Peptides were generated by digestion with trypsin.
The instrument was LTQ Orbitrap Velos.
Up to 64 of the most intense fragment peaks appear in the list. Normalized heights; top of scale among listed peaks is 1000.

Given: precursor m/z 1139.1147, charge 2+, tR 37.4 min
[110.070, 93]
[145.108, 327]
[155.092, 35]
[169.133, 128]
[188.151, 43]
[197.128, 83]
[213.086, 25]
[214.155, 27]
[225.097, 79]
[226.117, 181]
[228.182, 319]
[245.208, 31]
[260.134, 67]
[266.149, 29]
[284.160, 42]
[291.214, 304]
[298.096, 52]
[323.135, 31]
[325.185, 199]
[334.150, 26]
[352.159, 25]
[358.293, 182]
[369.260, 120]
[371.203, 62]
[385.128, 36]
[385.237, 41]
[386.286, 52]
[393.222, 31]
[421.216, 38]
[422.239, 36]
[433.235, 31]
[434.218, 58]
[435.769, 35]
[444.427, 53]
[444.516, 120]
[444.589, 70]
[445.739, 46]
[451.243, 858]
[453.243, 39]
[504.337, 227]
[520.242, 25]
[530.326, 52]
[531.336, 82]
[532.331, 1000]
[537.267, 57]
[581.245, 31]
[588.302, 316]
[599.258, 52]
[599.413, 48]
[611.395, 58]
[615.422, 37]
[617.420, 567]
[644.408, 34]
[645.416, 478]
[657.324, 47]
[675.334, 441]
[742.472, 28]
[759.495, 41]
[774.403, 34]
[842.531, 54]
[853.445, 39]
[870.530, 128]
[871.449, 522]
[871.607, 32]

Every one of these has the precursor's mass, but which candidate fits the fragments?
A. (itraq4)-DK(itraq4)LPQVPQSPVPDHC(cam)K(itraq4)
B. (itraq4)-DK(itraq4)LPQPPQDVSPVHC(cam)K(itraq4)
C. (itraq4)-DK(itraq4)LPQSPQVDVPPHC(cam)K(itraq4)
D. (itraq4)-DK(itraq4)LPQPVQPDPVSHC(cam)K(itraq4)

(itraq4)-DK(itraq4)LPQPVQPDPVSHC(cam)K(itraq4), candidate D. Tally of matched b and y ions: 8 for A, 9 for B, 8 for C and 11 for D.

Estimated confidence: 0.99
Peaks accounted for:
mz,ion
291.214,y1
451.243,y2
588.302,y3
675.334,y4
774.403,y5
871.449,y6
260.134,b1
532.331,b2
645.416,b3
742.472,b4
870.530,b5
433.235,y2-H2O
434.218,y2-NH3
657.324,y4-H2O
853.445,y6-H2O
504.337,a2
617.420,a3
842.531,a5
169.133,internal PV-CO
197.128,internal PV
213.086,internal PD
225.097,internal SH
226.117,internal PQ
266.149,internal PVS-H2O
284.160,internal PVS
298.096,internal HC(cam)
325.185,internal QPV
358.293,internal K(itraq4)L-CO
385.128,internal SHC(cam)
386.286,internal K(itraq4)L
421.216,internal PVSH
422.239,internal PQPV
453.243,internal QPVQ
537.267,internal PVQPD
581.245,internal PVSHC(cam)
611.395,internal K(itraq4)LPQ
110.070,Imm-H
145.108,cleaved tag